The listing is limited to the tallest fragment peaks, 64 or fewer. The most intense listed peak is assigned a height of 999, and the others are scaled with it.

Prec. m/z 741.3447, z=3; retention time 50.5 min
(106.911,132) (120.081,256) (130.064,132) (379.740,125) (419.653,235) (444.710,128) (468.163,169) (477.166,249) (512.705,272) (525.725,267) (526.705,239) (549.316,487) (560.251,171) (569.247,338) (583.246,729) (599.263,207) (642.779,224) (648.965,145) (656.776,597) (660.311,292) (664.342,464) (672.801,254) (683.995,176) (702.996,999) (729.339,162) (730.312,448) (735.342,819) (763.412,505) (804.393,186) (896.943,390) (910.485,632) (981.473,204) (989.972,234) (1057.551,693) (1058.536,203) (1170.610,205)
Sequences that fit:
* DGAGEGQGKDVLFFVDNIFR and a calcium ion in place of two protons (+37.947 Da), position not fixed by the fragments: 90%
Protein: ATP synthase subunit beta (atpD, F0RER9)
Position in protein: 266-285
Ions assigned: 120.08 -> F immonium | 468.16 -> b10-18(2+) | 477.17 -> b10(2+) | 526.71 -> b11(2+) | 549.32 -> y4 | 583.25 -> b12(2+) | 656.78 -> b13(2+) | 664.34 -> y5 | 684.00 -> y18(3+) | 730.31 -> b14(2+) | 735.34 -> prec-18(3+) | 763.41 -> y6 | 804.39 -> y13(2+) | 896.94 -> y15(2+) | 910.49 -> y7 | 981.47 -> y17-17(2+) | 989.97 -> y17(2+) | 1057.55 -> y8

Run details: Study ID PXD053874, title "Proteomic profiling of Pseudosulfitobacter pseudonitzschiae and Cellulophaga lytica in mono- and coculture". Organisms in this study: Cellulophaga lytica and Pseudosulfitobacter pseudonitzschiae. Sample details: material: cells from agar colonies; medium: RMAR agar (1.2% agar). Proteolysis was carried out with trypsin. Fragment spectra were generated by HCD and measured on Orbitrap Exploris 480.